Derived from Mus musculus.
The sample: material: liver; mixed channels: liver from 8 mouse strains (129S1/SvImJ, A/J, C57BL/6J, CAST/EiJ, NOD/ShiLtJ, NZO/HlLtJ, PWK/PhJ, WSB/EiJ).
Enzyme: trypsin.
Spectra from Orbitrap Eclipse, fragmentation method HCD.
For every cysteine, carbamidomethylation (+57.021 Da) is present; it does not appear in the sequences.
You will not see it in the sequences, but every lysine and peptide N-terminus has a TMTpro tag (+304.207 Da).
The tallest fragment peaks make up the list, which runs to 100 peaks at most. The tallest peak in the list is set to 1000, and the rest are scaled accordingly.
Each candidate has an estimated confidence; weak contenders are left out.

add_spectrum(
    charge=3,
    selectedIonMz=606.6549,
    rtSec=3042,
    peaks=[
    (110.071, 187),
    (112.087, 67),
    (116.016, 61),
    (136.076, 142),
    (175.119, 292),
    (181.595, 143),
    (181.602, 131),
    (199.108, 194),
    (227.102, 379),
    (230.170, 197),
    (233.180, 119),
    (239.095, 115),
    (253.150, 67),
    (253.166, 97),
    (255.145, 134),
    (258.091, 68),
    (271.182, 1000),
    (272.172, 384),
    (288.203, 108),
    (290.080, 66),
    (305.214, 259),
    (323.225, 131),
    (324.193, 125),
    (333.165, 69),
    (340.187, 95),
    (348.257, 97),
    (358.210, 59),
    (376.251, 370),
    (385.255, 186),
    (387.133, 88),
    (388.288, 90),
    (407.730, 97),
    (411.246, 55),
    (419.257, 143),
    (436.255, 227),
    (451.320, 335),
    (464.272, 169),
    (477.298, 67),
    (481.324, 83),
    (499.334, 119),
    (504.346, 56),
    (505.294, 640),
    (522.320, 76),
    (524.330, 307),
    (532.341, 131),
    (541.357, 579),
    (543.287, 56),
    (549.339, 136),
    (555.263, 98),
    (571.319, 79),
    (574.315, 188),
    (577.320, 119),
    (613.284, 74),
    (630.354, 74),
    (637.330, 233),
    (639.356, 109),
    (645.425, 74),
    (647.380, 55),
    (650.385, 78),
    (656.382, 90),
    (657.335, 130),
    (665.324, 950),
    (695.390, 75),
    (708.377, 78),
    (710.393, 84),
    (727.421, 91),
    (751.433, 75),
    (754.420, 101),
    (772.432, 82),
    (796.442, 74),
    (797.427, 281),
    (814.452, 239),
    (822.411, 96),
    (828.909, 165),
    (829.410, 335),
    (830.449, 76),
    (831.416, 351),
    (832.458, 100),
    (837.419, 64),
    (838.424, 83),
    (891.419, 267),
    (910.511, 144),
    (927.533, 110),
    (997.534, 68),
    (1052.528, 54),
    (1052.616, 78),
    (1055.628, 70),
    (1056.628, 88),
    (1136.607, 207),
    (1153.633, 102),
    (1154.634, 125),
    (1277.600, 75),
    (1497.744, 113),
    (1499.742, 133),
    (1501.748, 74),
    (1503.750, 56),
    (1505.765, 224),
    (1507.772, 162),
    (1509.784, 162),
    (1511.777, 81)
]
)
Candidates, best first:
1. AECPELSADLRPR (prob. 0.99)
Molecular formula: C70[13C]7H129N21[15N]2O25S; Monoisotopic mass: 1816.9426 Da; Precursor error: +0.1 ppm; Species: Mus musculus; Precursor neutral mass: 1816.943 Da
Fragment annotation:
imm R-17	112.087
y1	175.119
int PE-28	199.108
int PE	227.102
y2-17	255.145
int CP	258.091
y4^2+	271.182
y2	272.172
int EC	290.080
tag ion	305.214
int PEL	340.187
a1	348.257
b1	376.251
int ECP	387.133
y7^2+	407.730
y3-17	411.246
y8^2+	464.272
a2	477.298
b2	505.294
y4-17	524.330
y4	541.357
y10^2+	577.320
int PELSAD	613.284
a3	637.330
y5-17	639.356
y5	656.382
y11^2+	657.335
b3	665.324
y6-17	710.393
y6	727.421
y7-18	796.442
y7-17	797.427
y7	814.452
b5	891.419
y8-17	910.511
y8	927.533
y10-17	1136.607
y10	1153.633
y10 13C	1154.634
b9	1277.600